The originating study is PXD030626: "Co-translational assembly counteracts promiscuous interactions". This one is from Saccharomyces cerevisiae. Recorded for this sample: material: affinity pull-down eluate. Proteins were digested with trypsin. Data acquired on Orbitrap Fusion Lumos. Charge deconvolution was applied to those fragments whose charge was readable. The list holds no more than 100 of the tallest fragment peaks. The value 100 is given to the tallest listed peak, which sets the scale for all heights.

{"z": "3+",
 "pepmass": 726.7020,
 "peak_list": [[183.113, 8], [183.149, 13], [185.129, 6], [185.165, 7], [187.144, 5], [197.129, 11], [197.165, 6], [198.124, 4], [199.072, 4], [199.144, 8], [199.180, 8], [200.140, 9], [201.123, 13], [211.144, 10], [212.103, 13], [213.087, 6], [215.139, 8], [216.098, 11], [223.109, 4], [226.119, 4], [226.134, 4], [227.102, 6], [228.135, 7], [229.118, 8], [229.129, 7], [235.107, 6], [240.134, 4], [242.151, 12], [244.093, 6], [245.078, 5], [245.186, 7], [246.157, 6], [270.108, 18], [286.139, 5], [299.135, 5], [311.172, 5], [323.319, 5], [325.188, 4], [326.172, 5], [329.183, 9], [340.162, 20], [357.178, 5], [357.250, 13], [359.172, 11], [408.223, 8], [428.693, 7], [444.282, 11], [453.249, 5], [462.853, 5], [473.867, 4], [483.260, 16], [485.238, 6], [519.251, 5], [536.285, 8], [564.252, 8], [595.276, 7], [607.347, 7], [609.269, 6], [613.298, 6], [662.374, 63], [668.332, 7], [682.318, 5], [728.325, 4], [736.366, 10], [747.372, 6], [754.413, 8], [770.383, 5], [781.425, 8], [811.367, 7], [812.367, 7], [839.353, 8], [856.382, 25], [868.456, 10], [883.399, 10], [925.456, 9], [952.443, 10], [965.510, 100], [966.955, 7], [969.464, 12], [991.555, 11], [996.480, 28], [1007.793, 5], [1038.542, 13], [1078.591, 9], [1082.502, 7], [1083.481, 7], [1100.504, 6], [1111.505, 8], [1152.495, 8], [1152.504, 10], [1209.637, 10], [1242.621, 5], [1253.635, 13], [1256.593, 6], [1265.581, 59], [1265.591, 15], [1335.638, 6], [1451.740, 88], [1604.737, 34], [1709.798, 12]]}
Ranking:
#1 LQNEQNEIMIPNFYSPLK: confident
Mods: none; Elemental formula: C98H152N24O30S; Precursor mass error: +0.7 ppm; Protein match: Probable di- and tripeptidase DUG2 (DUG2, P38149); Precursor neutral mass: 2177.084 Da
Peak labels: b2 = 242.151; int IPN = 325.188; int NEI = 357.178; y3 = 357.250; int PNF = 359.172; y4 = 444.282; y8++ = 483.260; b4 = 485.238; y5 = 607.347; int PNFYS = 609.269; b5 = 613.298; y6 = 754.413; b7-NH3 = 839.353; b7 = 856.382; y7 = 868.456; b8-NH3 = 952.443; y8 = 965.510; b8 = 969.464; y9 = 1078.591; b9-H2O = 1082.502; b9-NH3 = 1083.481; b9 = 1100.504; y10 = 1209.637